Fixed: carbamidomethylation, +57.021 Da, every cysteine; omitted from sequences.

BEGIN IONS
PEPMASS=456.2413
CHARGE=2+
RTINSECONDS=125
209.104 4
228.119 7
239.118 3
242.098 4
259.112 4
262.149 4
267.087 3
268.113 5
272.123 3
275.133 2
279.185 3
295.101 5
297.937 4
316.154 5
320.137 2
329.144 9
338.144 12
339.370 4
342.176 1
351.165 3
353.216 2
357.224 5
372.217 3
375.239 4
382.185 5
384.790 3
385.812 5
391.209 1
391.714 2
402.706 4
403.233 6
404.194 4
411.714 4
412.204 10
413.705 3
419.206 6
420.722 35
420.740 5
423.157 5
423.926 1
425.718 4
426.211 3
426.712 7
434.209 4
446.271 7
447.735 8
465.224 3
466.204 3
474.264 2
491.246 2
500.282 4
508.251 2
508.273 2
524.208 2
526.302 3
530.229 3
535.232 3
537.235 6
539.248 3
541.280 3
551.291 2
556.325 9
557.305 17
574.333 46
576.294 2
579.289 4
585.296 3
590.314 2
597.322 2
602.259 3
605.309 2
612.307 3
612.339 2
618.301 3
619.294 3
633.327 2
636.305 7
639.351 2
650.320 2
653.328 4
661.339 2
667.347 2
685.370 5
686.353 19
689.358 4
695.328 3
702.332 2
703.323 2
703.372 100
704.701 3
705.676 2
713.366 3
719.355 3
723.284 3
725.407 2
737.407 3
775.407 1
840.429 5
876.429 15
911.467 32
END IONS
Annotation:
262.149: y2 +SR
375.239: y3 +L
446.271: y4 +A
574.333: y5 +Q
703.372: y6 +E
840.429: y7 +H
420.722: y7(2+)
209.104: b2 +AH
338.144: b3 +E
466.204: b4 +Q
537.235: b5 +A
650.320: b6 +L
357.224: y3-H2O
556.325: y5-H2O
557.305: y5-NH3
685.370: y6-H2O
686.353: y6-NH3
411.714: y7-H2O(2+)
412.204: y7-NH3(2+)
320.137: b3-H2O
719.355: b7-H2O
911.467: precursor
329.144: int(EQA)
Putative peptide: AHEQALSR
Confidence: very strong, 99%
Mods: none
Calculated monoisotopic mass: 910.4621 Da
Intensity explained: 56%
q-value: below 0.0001
Order not shown by the fragments: S7-R8

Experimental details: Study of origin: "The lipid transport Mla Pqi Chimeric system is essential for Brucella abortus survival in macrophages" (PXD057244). The sample was prepared from Brucella abortus. Recorded for this sample: material: cell lysate; extract: Strep-tag affinity pull-down of MpcA (MagStrep XT beads). For digestion, trypsin was used. Acquisition was done on timsTOF Pro.